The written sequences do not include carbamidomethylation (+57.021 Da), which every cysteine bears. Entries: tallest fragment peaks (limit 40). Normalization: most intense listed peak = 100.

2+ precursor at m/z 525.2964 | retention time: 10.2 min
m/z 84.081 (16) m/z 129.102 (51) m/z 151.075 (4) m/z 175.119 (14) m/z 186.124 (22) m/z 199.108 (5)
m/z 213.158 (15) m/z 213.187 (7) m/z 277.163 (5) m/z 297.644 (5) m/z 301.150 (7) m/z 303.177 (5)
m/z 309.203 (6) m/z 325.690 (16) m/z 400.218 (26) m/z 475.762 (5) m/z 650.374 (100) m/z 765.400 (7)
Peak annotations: 175.119 [y(1)+ +R], 303.177 [y(2)+ +Q], 277.163 [y(4)++ +HI], 650.374 [y(5)+ +P], 325.690 [y(5)++], 765.400 [y(6)+ +D], 475.762 [y(8)++ +GK], 400.218 [b(4)+], 129.102 [a(2)+], 186.124 [internal GK], 301.150 [internal GKD], 84.081 [immonium K-NH3]
Match: VGKDPHIQR - 99%
Matched intensity: 86%
Bond coverage: 6 of 8
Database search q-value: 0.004
Protein match: PH domain-containing protein (DPMN_015267, A0A9D4S5E9)
Protein positions: 340-348
Residues the ladder does not order: G2-K3, H6-I7

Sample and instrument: This one is from Dreissena polymorpha. Enzyme used for proteolysis: trypsin. Source instrument: Q Exactive HF.